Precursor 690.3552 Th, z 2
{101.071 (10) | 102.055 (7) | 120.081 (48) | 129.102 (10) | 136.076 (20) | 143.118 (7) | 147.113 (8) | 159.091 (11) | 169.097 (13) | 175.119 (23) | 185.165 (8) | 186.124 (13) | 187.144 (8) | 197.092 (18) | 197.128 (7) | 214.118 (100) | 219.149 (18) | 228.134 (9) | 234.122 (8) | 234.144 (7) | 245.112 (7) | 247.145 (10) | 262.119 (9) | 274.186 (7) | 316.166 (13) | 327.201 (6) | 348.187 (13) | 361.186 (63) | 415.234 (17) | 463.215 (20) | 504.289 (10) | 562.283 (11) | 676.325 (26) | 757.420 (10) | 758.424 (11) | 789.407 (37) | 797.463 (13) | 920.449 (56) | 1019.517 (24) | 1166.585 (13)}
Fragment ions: 147.113 -> y1+ +K; 234.144 -> y2+ +S; 348.187 -> y3+ +N; 463.215 -> y4+ +D; 562.283 -> y5+ +V; 676.325 -> y6+ +N; 789.407 -> y7+ +L; 920.449 -> y8+ +M; 1019.517 -> y9+ +V; 1166.585 -> y10+ +F; 214.118 -> b2+ +VN; 361.186 -> b3+ +F; 129.102 -> y1-H2O+; 197.092 -> b2-NH3+; 186.124 -> a2+; 219.149 -> int. FV-CO; 228.134 -> int. LN; 234.122 -> int. NF-CO; 247.145 -> int. FV; 262.119 -> int. NF; 327.201 -> int. LNV; 120.081 -> imm(F)
Proposed sequence: VNFVMLNVDNSK
Posterior probability: 0.99
PTMs: none
Elemental formula: C60H98N16O19S
Calculated mass: 1378.6915 Da
Explained intensity: 72%
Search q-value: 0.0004
Neutral mass: 1378.696 Da
Order not shown by the fragments: V1-N2

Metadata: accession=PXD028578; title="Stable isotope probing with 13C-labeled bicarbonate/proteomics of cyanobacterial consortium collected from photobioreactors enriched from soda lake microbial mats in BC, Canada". Sample source (organism): Phormidium sp. OSCR. Recorded for this sample: material: cell pellet; treatment: 13C-bicarbonate (2% 13C); setting: stirred photobioreactor, 16:8 h light:dark. The proteins underwent trypsin digestion. Fragmentation was carried out by HCD, with Q Exactive as the instrument.